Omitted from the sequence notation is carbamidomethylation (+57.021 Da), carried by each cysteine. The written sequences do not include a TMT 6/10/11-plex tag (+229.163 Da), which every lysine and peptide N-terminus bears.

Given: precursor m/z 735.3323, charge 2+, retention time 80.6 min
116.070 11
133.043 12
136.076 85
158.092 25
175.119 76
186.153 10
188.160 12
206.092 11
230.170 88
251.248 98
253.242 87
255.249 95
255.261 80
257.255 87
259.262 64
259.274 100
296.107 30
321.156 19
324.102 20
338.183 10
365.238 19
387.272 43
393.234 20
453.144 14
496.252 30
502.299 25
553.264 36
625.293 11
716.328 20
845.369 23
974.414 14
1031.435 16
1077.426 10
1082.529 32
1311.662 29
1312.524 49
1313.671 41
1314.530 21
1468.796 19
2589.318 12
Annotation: 230.170 = cleaved tag; 136.076 = Imm-Y; 175.119 = y1; 553.264 = b2; 496.252 = y4; 158.092 = y1-NH3; 845.369 = b4; 393.234 = b1; 716.328 = b3; 321.156 = y2-NH3; 365.238 = a1; 1031.435 = b6; 974.414 = b5; 453.144 = int. CYE; 133.043 = Imm-C(cam); 625.293 = y5; 338.183 = y2; 1077.426 = y8
Candidates: {"YCYEEGTYR": 0.99}
Calculated monoisotopic mass: 1468.6496 Da
Share of listed intensity explained: 35%
Cleavages seen: 8 of 8
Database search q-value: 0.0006
Organism: Mytilus galloprovincialis
Neutral mass: 1468.650 Da
Residues the ladder does not order: none

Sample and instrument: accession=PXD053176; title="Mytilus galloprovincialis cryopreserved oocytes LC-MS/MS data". The sample analysed here came from Mytilus galloprovincialis. Experimental condition: material: oocytes; multiplexed conditions: seawater control, DMSO 1.5 M, ethylene glycol 1.5 M, each cryoprotectant with flash freezing or monitored slow freezing; fraction: 2. Cleavage enzyme: trypsin. The peptides were measured on LTQ Orbitrap Elite.